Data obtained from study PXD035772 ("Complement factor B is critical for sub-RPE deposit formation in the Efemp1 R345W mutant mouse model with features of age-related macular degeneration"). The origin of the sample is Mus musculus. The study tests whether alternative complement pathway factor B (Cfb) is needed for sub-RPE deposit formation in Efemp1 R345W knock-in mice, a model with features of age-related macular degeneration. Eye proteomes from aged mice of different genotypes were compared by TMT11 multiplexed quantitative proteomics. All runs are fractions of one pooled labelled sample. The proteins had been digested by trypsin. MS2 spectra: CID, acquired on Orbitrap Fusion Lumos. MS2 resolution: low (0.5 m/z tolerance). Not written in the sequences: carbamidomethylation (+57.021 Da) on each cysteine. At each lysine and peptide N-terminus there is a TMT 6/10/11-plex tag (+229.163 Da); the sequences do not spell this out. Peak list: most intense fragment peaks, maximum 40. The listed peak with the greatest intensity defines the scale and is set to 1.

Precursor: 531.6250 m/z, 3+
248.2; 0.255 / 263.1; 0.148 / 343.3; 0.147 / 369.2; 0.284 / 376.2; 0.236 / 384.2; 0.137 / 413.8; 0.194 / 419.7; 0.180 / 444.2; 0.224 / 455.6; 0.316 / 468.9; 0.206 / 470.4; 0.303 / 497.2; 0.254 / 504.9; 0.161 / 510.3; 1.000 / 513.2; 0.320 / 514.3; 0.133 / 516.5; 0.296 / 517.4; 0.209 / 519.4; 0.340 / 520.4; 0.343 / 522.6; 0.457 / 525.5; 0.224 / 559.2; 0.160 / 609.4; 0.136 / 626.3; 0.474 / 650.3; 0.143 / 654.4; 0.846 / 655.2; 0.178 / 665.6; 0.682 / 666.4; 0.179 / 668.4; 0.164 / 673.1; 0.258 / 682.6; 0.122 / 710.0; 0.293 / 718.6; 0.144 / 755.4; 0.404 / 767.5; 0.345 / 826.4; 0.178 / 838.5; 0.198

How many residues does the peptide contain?
Length: 12 residues.

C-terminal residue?
The residue is arginine (R).

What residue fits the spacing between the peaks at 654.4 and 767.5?
The peaks are 113.1 apart, matching leucine or isoleucine (L/I) with residue mass 113.1.

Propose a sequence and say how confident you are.
LPVDLAEEQGHR
Confidence: 99%

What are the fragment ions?
b4 (654.4) | y5 (626.3) | y6 (755.4) | b5 (767.5) | y8^2+ (470.4) | b11^2+ (710.0) | y3 (369.2) | y4 (497.2) | b6 (838.5) | y7^2+ (413.8) | b6^2+ (419.7) | y7 (826.4) | b4 iso1 (655.2) | b1 (343.3)

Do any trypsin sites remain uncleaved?
None present.

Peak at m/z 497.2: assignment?
m/z 497.2 represents y4, namely the last 4 residues (QGHR), charge 1+.

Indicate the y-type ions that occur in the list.
y3, y4, y5, y6, y7 and y8.